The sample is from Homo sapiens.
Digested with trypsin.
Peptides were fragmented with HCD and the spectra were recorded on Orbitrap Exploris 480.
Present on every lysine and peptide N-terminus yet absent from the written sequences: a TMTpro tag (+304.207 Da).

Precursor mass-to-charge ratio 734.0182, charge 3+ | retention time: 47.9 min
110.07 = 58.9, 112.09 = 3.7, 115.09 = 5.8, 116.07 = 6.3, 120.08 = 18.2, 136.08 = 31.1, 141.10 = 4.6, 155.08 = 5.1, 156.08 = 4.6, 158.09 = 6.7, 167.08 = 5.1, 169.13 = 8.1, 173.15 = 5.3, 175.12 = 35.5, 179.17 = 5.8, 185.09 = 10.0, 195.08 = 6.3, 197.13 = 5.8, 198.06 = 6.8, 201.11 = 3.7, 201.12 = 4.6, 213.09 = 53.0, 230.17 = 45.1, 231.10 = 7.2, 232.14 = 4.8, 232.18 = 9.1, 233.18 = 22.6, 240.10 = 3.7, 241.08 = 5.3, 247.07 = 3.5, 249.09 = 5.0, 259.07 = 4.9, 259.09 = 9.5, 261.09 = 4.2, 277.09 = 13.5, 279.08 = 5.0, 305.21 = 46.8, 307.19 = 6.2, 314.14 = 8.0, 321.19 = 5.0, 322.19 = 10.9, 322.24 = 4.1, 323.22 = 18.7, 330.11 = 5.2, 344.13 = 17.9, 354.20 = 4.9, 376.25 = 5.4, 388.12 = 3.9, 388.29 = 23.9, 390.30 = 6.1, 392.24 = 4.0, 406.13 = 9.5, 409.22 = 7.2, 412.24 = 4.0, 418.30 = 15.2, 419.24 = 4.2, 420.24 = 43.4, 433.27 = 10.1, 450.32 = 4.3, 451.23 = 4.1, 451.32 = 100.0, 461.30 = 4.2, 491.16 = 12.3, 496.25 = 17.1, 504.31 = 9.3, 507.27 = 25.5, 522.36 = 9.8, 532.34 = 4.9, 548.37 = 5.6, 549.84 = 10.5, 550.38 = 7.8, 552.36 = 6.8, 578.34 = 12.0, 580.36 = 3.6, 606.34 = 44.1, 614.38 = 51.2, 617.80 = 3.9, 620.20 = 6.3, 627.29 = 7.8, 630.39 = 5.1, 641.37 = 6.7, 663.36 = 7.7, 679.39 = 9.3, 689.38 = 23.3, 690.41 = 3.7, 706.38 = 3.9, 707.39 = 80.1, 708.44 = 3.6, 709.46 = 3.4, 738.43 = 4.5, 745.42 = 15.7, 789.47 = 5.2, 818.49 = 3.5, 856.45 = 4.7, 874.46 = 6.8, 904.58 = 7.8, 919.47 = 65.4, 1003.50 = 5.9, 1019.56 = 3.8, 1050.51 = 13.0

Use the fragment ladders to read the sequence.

The 3+ precursor ion, m/z 734.0182, has neutral mass 2199.033 Da.

Here is the y series, read from the C-terminus and starting from water plus a proton (19.018):
y1 451.32: +432.30 = K(+304.21)
y2 614.38: +163.06 = Y
y3 745.42: +131.04 = M
y5 1003.50: +258.08 = a mass that would fit E + E
MH+ exceeds the last y ion by 1196.54, corresponding to a gap (residues unknown)

b ladder, starting at 1.007 for a proton, read from the N-terminus:
b1 420.24: +419.23 = a mass that would fit D, after taking off the terminal +304.21
b2 507.27: +87.03 = S
b3 606.34: +99.07 = V
b4 707.39: +101.05 = T
b6 919.47: +212.08 = a gap that could be D + P
b7 1050.51: +131.04 = M

b 1050.51 plus y 1003.50 differs from the neutral mass plus two protons by 147.04 = M(+15.99)

Putting the steps together: <gap 419.23>SVT<gap 212.08>MM[Oxidation]<gap 258.08>MYK. This is not a full sequence.

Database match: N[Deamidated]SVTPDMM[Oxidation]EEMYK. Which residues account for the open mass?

419.23 Da is [TMTpro]-N[Deamidated], whose residues add up to 419.234.
212.08 Da is PD, whose residues add up to 212.080.
258.08 Da is EE, whose residues add up to 258.085.
Its calculated mass is 2199.039 Da, and the precursor gives 2199.033.

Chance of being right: 0.98
Assigned peaks: immonium Y 136.08, whole tag 305.21, int. TPD 314.14, int. PDM 344.13, int. M[Oxidation]EE-18 388.12, a1 392.24, int. M[Oxidation]EE 406.13, b1 420.24, y1 451.32, int. PDMM[Oxidation] 491.16, b2 507.27, a3 578.34, b3 606.34, y2 614.38, int. PDMM[Oxidation]E 620.20, a4 679.39, b4-18 689.38, b4 707.39, y3 745.42, y4-18 856.45, b6 919.47, y5 1003.50, b7 1050.51